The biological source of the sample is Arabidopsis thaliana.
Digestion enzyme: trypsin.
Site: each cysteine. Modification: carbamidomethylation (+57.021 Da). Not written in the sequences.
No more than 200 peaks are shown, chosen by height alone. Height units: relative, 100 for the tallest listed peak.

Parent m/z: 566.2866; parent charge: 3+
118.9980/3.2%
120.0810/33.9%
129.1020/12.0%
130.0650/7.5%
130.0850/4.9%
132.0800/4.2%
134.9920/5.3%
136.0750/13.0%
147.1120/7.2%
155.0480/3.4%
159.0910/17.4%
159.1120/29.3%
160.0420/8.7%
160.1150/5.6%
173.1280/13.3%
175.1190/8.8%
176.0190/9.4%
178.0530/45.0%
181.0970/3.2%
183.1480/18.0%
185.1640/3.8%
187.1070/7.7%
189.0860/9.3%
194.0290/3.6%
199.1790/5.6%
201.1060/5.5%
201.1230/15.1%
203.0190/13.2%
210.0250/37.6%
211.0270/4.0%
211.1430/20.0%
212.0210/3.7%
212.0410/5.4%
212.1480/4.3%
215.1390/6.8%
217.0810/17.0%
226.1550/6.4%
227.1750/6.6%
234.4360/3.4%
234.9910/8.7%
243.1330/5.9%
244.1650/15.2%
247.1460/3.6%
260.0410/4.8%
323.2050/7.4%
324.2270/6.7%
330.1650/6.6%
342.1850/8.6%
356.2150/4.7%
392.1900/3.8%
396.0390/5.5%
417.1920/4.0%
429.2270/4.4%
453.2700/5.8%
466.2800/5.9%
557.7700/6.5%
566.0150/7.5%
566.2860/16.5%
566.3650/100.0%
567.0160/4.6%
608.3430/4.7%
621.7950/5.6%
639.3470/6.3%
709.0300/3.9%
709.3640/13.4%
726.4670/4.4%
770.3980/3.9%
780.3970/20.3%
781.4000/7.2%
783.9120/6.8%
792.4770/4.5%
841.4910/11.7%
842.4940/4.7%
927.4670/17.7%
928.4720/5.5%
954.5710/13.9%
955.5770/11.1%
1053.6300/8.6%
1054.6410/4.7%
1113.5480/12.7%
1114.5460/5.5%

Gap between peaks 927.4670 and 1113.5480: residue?
Gap 186.0810: tryptophan (W), residue mass 186.0793.

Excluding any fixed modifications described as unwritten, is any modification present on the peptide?
None to report.

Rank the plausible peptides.
MPLLEWFANEYKR, very strong

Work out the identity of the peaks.
120.0810 [imm. F], 780.3970 [y6], 927.4670 [y7], 159.0910 [imm. W], 566.2860 [parent+++], 709.3640 [y5], 136.0750 [imm. Y], 1113.5480 [y8], 175.1190 [y1], 342.1850 [b3], 781.4000 [y6 M+1], 324.2270 [int. PLL], 639.3470 [int. PLLEW], 466.2800 [y3], 453.2700 [int. PLLE], 621.7950 [y9++], 201.1060 [a2], 1114.5460 [y8 M+1], 928.4720 [y7 M+1], 356.2150 [int. LLE], 770.3980 [b6]

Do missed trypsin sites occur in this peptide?
After K12; 1 in total.